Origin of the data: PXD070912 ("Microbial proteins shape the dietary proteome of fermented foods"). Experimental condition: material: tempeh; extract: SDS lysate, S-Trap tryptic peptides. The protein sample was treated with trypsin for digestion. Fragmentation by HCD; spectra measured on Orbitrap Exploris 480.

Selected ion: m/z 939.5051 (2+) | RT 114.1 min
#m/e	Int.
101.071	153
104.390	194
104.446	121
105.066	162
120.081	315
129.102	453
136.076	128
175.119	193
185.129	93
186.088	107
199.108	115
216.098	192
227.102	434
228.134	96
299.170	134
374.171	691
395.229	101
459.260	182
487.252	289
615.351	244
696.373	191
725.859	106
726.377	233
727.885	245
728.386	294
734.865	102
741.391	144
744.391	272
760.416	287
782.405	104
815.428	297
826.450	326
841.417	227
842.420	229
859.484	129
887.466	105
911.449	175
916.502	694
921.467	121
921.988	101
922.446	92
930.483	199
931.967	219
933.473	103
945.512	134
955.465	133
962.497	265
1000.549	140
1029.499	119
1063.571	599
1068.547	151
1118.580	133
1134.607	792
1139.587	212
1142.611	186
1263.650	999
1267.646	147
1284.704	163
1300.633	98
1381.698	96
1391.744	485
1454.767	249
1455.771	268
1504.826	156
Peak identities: 101.071 = immonium Q | 120.081 = immonium F | 175.119 = y1 | 199.108 = a2 | 227.102 = b2 | 374.171 = b3 | 459.260 = a4 | 487.252 = b4 | 615.351 = b5 | 696.373 = y12^2 | 726.377 = b6-H2O | 744.391 = b6 | 760.416 = y6 | 815.428 = b7 | 826.450 = y14^2 | 859.484 = y7 | 916.502 = y8 | 962.497 = b8 | 1063.571 = y9 | 1118.580 = b10 | 1134.607 = y10 | 1263.650 = y11 | 1391.744 = y12 | 1504.826 = y13
Putative IDs:
1. PEFLKEAFGVNMQIVR | very strong
Mods: none | Calculated monoisotopic mass: 1876.9869 Da | Precursor error: +4.6 ppm | Neutral mass: 1876.996 Da | Stretches of unproven order: P1-E2, N11-V15